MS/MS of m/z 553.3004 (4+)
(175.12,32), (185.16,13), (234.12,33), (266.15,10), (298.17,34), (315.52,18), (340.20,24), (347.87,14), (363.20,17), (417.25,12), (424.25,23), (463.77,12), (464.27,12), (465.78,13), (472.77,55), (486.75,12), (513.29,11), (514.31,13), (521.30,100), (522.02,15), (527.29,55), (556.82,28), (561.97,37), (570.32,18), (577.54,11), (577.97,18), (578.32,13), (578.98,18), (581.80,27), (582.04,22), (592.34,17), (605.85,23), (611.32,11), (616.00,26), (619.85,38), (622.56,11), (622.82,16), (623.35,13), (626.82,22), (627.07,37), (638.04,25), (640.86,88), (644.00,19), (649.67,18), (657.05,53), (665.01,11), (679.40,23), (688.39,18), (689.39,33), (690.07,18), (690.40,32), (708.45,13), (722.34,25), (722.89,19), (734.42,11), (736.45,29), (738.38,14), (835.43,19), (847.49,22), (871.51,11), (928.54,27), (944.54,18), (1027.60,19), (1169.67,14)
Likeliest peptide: RLAADGRGLQTVHINENFAK 90%
PTMs: none
Elemental formula: C95H156N32O29
Matched intensity: 17%
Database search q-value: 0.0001
Source protein: SNW domain-containing protein 1 (Snw1, Q9CSN1)
Protein's organism: Mus musculus
Precursor neutral mass: 2209.172 Da
Residues whose order the peaks leave open: R1-D5, G6-T11, N15-N17, A19-K20
Peak labels:
722.34,y6
835.43,y7
486.75,y8++
561.97,y15+++
527.29,b5
570.32,b11++
619.85,b12++
688.39,b13++
616.00,b17+++
665.01,b18+++
Looks chimeric with: AAVGPARLPPPAAPPPAPPPGRR (4+, m/z 553.32): y1 175.12, y6 679.40, b8 736.45, y8 847.49, y9 944.54, b11 1027.60

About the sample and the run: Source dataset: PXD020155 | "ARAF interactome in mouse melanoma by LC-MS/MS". Sampled organism(s): Mus musculus. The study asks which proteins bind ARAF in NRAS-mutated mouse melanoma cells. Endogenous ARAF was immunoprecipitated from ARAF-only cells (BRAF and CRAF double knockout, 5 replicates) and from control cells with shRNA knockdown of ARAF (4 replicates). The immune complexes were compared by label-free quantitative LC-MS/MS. Protein digestion was performed with trypsin. Instrument: Q Exactive HF-X (fragmentation by HCD).